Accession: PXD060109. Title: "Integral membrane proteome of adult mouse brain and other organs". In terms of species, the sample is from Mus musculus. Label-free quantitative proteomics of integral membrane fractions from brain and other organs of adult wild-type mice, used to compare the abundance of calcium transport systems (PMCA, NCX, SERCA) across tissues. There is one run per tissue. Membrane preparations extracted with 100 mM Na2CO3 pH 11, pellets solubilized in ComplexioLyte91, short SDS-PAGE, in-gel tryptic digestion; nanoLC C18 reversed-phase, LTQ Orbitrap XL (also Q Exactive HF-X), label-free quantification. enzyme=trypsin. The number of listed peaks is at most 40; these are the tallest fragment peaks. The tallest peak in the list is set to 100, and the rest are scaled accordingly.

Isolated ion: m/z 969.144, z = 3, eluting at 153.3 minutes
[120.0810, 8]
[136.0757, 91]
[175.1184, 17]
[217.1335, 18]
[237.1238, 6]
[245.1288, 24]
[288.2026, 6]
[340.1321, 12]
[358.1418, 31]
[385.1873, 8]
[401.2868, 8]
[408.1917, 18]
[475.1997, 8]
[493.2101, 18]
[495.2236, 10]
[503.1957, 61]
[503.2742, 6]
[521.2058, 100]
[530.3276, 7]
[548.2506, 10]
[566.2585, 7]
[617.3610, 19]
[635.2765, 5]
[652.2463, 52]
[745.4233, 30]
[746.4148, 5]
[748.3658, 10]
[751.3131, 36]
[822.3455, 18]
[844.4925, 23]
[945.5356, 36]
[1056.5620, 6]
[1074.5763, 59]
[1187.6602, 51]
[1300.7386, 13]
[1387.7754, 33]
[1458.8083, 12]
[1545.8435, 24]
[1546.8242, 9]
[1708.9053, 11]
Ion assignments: y1 175.1184, y2 288.2026, y3 401.2868, y4 530.3276, y5 617.3610, y6 745.4233, y7 844.4925, y8 945.5356, y9 1074.5763, y10 1187.6602, y11 1300.7386, y12 1387.7754, y13 1458.8083, y14 1545.8435, y15 1708.9053, b3 358.1418, b4 521.2058, b5 652.2463, b6 751.3131, b7 822.3455, y9-H2O 1056.5620, b3-H2O 340.1321, b4-H2O 503.1957, a4 493.2101, internal PF-CO 217.1335, internal PF 245.1288, internal PFY 408.1917, internal TYMV 495.2236, internal PFYSA 566.2585, imm. F 120.0810, imm. Y 136.0757
Shortlist: {"C[Pyro-carbamidomethyl]LTYMVAMPFYSASLIETVQSEIIR": 0.70, "none of these": 0.30}